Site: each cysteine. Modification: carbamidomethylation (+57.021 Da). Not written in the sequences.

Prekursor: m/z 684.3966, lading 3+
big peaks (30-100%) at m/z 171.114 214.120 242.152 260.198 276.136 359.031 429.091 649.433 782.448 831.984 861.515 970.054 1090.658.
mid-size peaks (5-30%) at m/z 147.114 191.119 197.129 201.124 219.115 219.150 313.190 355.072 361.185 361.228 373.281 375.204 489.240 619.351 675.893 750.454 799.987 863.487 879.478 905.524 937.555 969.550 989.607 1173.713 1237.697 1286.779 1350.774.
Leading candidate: IGAFVNVLM[Oxidation]TKPDLYLLK, probability 0.99
Monoisotopic mass: 2050.1537 Da; Mass error: +7.0 ppm; Matched intensity: 76%; Bonds covered: 14 of 17; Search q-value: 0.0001; Precursor neutral mass: 2050.168 Da; Stretches of unproven order: N6-V7, P12-D13, L14-Y15
Peak assignments:
m/z 147.11: y1 +K
m/z 260.20: y2 +L
m/z 373.28: y3 +L
m/z 649.43: y5 +LY
m/z 861.52: y7 +PD
m/z 989.61: y8 +K
m/z 1090.66: y9 +T
m/z 1237.70: y10 +M[Oxidation]
m/z 619.35: y10^2
m/z 1350.77: y11 +L
m/z 675.89: y11^2
m/z 782.45: y13^2 +NV
m/z 831.98: y14^2 +V
m/z 905.52: y15^2 +F
m/z 969.55: y17^2 +GA
m/z 171.11: b2 +IG
m/z 242.15: b3 +A
m/z 1286.78: y11-CH4SO
m/z 750.45: y13-CH4SO^2
m/z 799.99: y14-CH4SO^2
m/z 937.56: y17-CH4SO^2
m/z 191.12: int(AF-CO)
m/z 214.12: int(VN)
m/z 219.12: int(AF)
m/z 276.14: int(GAF)
m/z 313.19: int(VNV)
m/z 375.20: int(GAFV)
m/z 489.24: int(PDLY)
m/z 970.05: y17^2 13C

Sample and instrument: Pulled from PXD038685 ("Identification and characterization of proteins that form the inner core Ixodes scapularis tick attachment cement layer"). Species listed for the study: Ixodes scapularis and Oryctolagus cuniculus. The sample: extract: urea protein extract, trypsin digest. Proteins were subjected to digestion with trypsin. Acquired on Q Exactive HF.